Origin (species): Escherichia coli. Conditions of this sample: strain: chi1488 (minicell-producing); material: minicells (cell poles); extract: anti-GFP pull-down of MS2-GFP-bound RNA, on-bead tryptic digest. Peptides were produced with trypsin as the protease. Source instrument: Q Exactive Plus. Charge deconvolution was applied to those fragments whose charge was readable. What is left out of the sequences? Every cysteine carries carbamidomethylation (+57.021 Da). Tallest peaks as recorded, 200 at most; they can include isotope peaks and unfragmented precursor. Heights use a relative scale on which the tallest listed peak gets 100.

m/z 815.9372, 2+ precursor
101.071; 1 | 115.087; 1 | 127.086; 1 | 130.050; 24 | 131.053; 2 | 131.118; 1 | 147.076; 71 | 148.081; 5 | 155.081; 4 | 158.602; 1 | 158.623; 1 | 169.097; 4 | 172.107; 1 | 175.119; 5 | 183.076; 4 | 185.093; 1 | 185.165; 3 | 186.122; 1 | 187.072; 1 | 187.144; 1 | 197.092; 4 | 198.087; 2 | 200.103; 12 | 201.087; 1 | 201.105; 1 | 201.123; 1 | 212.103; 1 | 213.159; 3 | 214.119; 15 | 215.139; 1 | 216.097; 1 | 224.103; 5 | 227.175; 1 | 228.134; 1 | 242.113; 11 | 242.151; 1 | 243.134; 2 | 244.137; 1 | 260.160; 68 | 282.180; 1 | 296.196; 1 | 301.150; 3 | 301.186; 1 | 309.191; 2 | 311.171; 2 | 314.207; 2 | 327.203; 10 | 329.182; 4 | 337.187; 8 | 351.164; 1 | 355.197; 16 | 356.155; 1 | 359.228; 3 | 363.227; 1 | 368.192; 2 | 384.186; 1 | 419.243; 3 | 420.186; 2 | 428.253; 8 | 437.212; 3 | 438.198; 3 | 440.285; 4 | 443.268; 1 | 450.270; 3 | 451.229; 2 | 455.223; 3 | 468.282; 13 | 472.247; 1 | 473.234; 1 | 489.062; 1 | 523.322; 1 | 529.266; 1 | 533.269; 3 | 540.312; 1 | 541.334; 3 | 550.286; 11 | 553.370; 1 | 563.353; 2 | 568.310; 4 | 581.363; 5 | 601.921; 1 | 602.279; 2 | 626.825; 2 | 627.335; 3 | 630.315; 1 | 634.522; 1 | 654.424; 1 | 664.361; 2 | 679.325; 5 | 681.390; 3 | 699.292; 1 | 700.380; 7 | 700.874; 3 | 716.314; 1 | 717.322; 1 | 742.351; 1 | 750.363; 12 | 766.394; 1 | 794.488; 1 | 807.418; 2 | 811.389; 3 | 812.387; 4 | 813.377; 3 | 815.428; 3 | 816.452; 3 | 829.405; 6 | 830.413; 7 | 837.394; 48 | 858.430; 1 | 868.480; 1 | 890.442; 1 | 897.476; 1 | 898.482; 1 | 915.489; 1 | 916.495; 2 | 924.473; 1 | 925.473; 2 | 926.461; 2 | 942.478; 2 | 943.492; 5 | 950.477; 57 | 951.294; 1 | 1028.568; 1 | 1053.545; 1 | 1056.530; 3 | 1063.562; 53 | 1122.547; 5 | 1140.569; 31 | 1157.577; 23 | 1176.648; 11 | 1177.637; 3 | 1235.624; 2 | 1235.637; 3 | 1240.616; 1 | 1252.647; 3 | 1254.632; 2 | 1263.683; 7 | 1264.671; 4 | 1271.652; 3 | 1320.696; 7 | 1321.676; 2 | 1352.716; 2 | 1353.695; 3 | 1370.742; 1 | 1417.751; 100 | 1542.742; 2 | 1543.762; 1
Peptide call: VNPGSIILSAEMMLR (confidence 99%)
Modifications: none; Chemical formula: C70H123N19O21S2; Theoretical neutral mass: 1629.8582 Da; Precursor error: +1.0 ppm; Explained intensity: 50%; Bond coverage: 13 of 14; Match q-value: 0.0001; Protein: Isocitrate dehydrogenase [NADP] (icd, P08200); Residues: 351-365; Order not fixed by the main ion series: M13-L14
Ions assigned: 127.086 internal PG-CO; 155.081 internal PG; 175.119 y1; 183.076 internal AE-H2O; 186.122 a2; 197.092 b2-NH3; 201.087 internal AE; 201.123 internal SI; 212.103 internal NP; 214.119 b2; 224.103 internal PGS-H2O; 227.175 internal II; 242.113 internal PGS; 296.196 internal SII-H2O; 311.171 b3; 314.207 internal SII; 351.164 b4-NH3; 355.197 internal PGSI; 356.155 internal NPGS; 368.192 b4; 419.243 y3; 437.212 b5-H2O; 438.198 b5-NH3; 455.223 b5; 468.282 internal PGSII; 540.312 a6; 550.286 y4; 568.310 b6; 581.363 internal PGSIIL; 664.361 b7-NH3; 679.325 y5; 681.390 b7; 700.380 y13-H2O(2+); 750.363 y6; 766.394 y14(2+); 807.418 precursor-NH3(2+); 837.394 y7; 950.477 y8; 1063.562 y9; 1176.648 y10; 1263.683 y11; 1320.696 y12; 1417.751 y13